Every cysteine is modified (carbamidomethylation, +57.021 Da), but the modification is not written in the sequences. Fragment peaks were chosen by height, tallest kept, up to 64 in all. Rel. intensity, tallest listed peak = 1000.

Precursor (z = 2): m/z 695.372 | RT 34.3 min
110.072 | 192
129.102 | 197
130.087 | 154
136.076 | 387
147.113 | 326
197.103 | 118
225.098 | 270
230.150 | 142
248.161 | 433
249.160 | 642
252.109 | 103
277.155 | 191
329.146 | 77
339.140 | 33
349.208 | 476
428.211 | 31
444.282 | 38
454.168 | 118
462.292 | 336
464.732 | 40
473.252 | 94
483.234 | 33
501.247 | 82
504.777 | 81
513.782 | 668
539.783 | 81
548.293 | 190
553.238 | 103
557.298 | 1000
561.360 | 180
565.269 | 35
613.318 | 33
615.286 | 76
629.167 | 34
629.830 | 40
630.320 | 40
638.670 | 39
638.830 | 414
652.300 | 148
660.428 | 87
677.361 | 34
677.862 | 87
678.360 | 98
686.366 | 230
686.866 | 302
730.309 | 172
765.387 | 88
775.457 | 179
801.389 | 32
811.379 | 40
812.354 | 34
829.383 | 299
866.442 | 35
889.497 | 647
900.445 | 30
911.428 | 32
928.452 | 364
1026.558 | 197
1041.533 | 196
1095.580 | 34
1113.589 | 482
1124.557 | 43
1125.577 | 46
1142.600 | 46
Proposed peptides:
1. LYSHNDVVLTTK, probability 99%
Mods: none
Elemental formula: C62H100N16O20
Explained intensity: 92%
Source protein: DDB1- and CUL4-associated factor 10 (DCAF10, Q5QP82)
Precursor neutral mass: 1388.729 Da
Order taken from the database: none
Peak labels: 110.072 [immonium H], 129.102 [y1-H2O], 130.087 [y1-NH3], 136.076 [immonium Y], 147.113 [y1], 197.103 [int(SH-CO)], 225.098 [int(SH)], 230.150 [y2-H2O], 248.161 [y2], 249.160 [a2], 252.109 [int(HN)], 277.155 [b2], 329.146 [int(NDV)], 339.140 [int(SHN)], 349.208 [y3], 428.211 [int(NDVV)], 444.282 [y4-H2O], 454.168 [int(SHND)], 462.292 [y4], 464.732 [b8 2+], 473.252 [a4], 483.234 [b4-H2O], 501.247 [b4], 504.777 [y9-H2O 2+], 513.782 [y9 2+], 548.293 [y10-H2O 2+], 557.298 [y10 2+], 561.360 [y5], 613.318 [b11-H2O 2+], 615.286 [b5], 629.830 [y11-H2O 2+], 630.320 [y11-NH3 2+], 638.830 [y11 2+], 660.428 [y6], 686.366 [parent-H2O 2+], 686.866 [parent-H2O 2+ isotope], 730.309 [b6], 775.457 [y7], 801.389 [a7], 811.379 [b7-H2O], 812.354 [b7-NH3], 829.383 [b7], 889.497 [y8], 911.428 [b8-NH3], 928.452 [b8], 1026.558 [y9], 1041.533 [b9], 1095.580 [y10-H2O], 1113.589 [y10]

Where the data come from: The origin of the sample is Homo sapiens. The experiment used HCD for fragmentation.